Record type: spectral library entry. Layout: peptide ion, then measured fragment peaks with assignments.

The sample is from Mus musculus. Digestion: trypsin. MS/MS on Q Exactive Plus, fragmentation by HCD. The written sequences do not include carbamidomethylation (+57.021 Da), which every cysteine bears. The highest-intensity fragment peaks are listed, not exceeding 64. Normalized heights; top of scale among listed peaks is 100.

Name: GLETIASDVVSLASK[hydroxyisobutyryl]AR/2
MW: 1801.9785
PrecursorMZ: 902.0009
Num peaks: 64
102.055 5 imm. E
120.081 5
129.102 4
143.118 31 a2
143.299 4
170.118 15
171.113 27 b2
173.470 5
173.489 7
175.119 17 y1
185.092 4
187.145 19 int. TI-CO
195.077 6
197.128 5 int. TI-H2O
201.124 5 int. SL
211.182 5
213.087 17 int. ET-H2O
215.140 5 int. TI
231.098 8 int. ET
243.134 4 int. LE
246.157 7 y2
272.164 4 a3
286.175 4 int. K[hydroxyisobutyryl]A
300.156 15 b3
302.136 4 int. SDV
308.161 4
326.172 13 int. LET-H2O
344.184 4 int. LET
368.223 5
383.194 34 b4-H2O
401.206 21 b4
413.700 4
425.238 8
443.256 6
454.232 8
460.292 4 y3
468.283 6
486.295 6 a5
496.279 13 b5-H2O
514.289 4 b5
547.321 14 y4
567.316 6 b6-H2O
618.359 20 y5
731.443 11 y6
815.442 11
818.476 45 y7
917.546 45 y8
923.402 4
962.507 4
1016.613 39 y9
1024.792 4
1049.549 9
1131.645 28 y10
1132.627 16
1196.615 9
1218.368 5
1218.673 71 y11
1271.710 7 y12-H2O
1289.709 100 y12
1359.678 6
1402.797 17 y13
1503.878 6
1504.842 4
1712.400 4
Estimated probability: 90%

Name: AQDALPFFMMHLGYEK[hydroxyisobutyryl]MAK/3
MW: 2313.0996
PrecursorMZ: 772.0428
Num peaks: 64
101.071 25 imm. Q
104.053 16 imm. M
110.071 27 imm. H
120.081 77 imm. F
129.102 38 y1-H2O
130.086 24 y1-NH3
136.076 44 imm. Y
143.118 15
147.112 36 y1
149.803 37
149.818 67
152.107 17
159.092 42
170.118 100
173.480 36
175.119 38
183.076 33 b2-NH3
185.128 19
187.072 23
187.144 29
197.129 16
200.103 44 b2
200.139 22 y2-H2O
201.124 15 y2-NH3
215.139 31
217.133 44
218.151 19 y2
228.133 25
239.095 22
244.092 18
245.129 50
261.160 19
268.166 23
298.104 21 b3-NH3
300.156 18 int. DAL
315.130 74 b3
349.190 20 y3
385.243 18
386.168 25 b4
392.198 41 int. PFF
443.780 21
523.238 18 int. PFFM
563.332 28 y4
718.403 16
749.400 21
787.368 20
821.374 16
858.468 16
885.546 96
887.545 40
908.441 16 y14²⁺
909.446 25
912.455 44 y7
1000.503 20 y16²⁺
1025.530 41 y8
1097.492 21
1099.499 15
1162.605 27 y9
1223.622 20
1253.553 17
1293.638 19 y10
1306.992 17
1424.678 17 y11
1934.799 33
Estimated probability: 90%

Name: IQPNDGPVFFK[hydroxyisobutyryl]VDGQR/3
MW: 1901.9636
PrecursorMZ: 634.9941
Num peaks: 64
110.071 13
112.112 13
116.070 15
120.081 82 imm. F
129.102 12
131.118 22
133.086 12
136.075 19
143.118 10
147.113 13
152.107 20
157.134 100
170.118 98
171.113 11
173.486 14
175.119 34 y1
185.129 35
185.165 9
187.145 42
197.129 16
201.124 39
212.103 10
225.125 15 b2-NH3
225.197 15
229.118 38
242.151 35 b2
246.156 15
286.179 9
300.156 66
327.130 17 int. PND
328.187 17
357.215 14
360.200 69 y3
366.192 13
383.217 28
384.154 10 int. PNDG
385.248 10
475.227 31 y4
546.279 15
552.280 10
574.298 45 y5
580.284 15
624.294 9
624.792 10
625.297 22 b6
660.314 10
709.349 23
710.340 31
788.429 55 y6
857.397 11
872.412 24
873.415 26
935.505 43 y7
936.496 19
1032.443 38
1033.444 65
1082.554 34
1184.630 9
1247.570 15
1248.579 18
1318.625 16
1319.605 17
1389.624 19
1390.661 16
Estimated probability: 90%